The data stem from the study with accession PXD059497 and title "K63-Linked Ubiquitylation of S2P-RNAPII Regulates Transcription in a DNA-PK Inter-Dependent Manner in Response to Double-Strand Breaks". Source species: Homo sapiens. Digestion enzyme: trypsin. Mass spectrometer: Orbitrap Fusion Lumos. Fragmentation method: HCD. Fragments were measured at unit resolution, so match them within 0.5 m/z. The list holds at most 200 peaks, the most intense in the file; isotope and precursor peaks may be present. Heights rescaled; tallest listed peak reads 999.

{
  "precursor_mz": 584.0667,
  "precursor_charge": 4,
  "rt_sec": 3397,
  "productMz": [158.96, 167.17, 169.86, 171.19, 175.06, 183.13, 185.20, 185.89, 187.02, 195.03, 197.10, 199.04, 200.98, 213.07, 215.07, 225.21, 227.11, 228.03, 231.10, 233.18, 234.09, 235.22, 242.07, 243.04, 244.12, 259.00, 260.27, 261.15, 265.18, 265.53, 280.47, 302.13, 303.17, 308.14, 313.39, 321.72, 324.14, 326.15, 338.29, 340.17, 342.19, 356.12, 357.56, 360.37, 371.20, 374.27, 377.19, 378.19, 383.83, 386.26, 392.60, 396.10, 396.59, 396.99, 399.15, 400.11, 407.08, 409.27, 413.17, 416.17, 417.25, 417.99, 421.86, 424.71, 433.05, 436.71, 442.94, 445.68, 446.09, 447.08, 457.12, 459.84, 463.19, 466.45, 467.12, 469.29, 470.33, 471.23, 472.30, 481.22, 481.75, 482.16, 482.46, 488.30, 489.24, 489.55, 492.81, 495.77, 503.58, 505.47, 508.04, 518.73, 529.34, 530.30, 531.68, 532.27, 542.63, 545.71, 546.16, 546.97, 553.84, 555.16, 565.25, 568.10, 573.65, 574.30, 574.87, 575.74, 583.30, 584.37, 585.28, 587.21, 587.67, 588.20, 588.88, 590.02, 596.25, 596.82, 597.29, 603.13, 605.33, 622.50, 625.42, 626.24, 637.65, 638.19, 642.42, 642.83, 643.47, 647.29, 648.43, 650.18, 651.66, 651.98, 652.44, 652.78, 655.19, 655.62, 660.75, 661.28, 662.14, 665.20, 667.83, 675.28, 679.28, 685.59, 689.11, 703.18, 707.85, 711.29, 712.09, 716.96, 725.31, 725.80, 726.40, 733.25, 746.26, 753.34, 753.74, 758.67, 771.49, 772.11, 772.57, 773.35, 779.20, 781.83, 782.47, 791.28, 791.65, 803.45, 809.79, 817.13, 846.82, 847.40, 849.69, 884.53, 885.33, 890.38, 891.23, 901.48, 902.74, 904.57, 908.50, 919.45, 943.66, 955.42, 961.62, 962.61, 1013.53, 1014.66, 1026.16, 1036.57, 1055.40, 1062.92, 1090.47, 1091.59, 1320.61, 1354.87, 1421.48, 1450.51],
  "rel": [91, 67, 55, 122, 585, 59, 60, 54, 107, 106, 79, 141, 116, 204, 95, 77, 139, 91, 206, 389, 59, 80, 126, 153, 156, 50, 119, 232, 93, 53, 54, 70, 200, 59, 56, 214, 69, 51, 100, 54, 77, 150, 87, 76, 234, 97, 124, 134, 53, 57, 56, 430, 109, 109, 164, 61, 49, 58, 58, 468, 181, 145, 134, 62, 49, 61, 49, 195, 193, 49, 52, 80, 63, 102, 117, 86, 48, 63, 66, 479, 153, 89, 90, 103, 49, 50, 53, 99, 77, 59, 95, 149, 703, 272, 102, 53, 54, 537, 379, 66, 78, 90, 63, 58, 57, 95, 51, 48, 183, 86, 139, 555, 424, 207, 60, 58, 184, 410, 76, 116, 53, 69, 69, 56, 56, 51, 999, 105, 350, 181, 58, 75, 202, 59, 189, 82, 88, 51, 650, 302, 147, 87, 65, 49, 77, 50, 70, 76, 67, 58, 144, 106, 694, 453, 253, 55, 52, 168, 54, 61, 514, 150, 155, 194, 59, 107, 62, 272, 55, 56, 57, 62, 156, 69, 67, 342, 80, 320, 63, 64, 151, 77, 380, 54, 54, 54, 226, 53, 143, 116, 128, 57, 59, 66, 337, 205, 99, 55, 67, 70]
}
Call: HGERPVDVAETEELELLLKR
Reliability: 0.99
Monoisotopic mass: 2332.2387 Da
Matched intensity: 38%
Bond coverage: 15 of 19
Species: Homo sapiens
Labelled peaks:
- y1, 175.06
- b2, 195.03
- y4 2+, 265.18
- y2, 303.17
- y5 2+, 321.72
- b3, 324.14
- b7 2+, 396.10
- y3, 416.17
- y3 iso1, 417.25
- b8 2+, 445.68
- b4-NH3, 463.19
- b9 2+, 481.22
- y4, 529.34
- y4 iso1, 530.30
- b10 2+, 545.71
- b11-H2O 2+, 587.21
- b11 2+, 596.25
- y5-NH3, 625.42
- y5, 642.42
- b12 2+, 660.75
- b13 2+, 725.31
- y6, 771.49
- y13 2+, 772.11
- b14 2+, 781.83
- b7, 791.28
- b15 2+, 846.82
- y7, 884.53
- y7 iso1, 885.33
- b8, 890.38
- b8 iso1, 891.23
- y8, 1013.53
- y8 iso1, 1014.66
- b10, 1090.47
- b10 iso1, 1091.59
- b12, 1320.61